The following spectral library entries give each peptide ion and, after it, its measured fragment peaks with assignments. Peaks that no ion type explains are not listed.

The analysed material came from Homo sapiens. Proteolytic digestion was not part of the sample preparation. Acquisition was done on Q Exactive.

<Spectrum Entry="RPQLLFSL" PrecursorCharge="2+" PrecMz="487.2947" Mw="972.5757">
<peakList>
<ion mz="120.079" intensity="30" annotation="imm F"/>
<ion mz="132.102" intensity="31" annotation="y1+"/>
<ion mz="201.123" intensity="6" annotation="y2-H2O+"/>
<ion mz="207.113" intensity="5" annotation="FS-CO internal"/>
<ion mz="219.134" intensity="44" annotation="y2+"/>
<ion mz="235.108" intensity="10" annotation="FS internal"/>
<ion mz="254.161" intensity="4" annotation="b2+"/>
<ion mz="348.192" intensity="6" annotation="y3-H2O+"/>
<ion mz="366.202" intensity="3" annotation="y3+"/>
<ion mz="382.219" intensity="6" annotation="b3+"/>
<ion mz="467.309" intensity="7" annotation="a4+"/>
<ion mz="478.290" intensity="3" annotation="p-H2O++"/>
<ion mz="495.303" intensity="34" annotation="b4+"/>
<ion mz="580.393" intensity="21" annotation="a5+"/>
<ion mz="608.387" intensity="89" annotation="b5+"/>
<ion mz="755.455" intensity="100" annotation="b6+"/>
<ion mz="814.496" intensity="23" annotation="a7+"/>
<ion mz="824.477" intensity="25" annotation="b7-H2O+"/>
<ion mz="842.487" intensity="58" annotation="b7+"/>
</peakList>
</Spectrum>
Probability correct: 0.99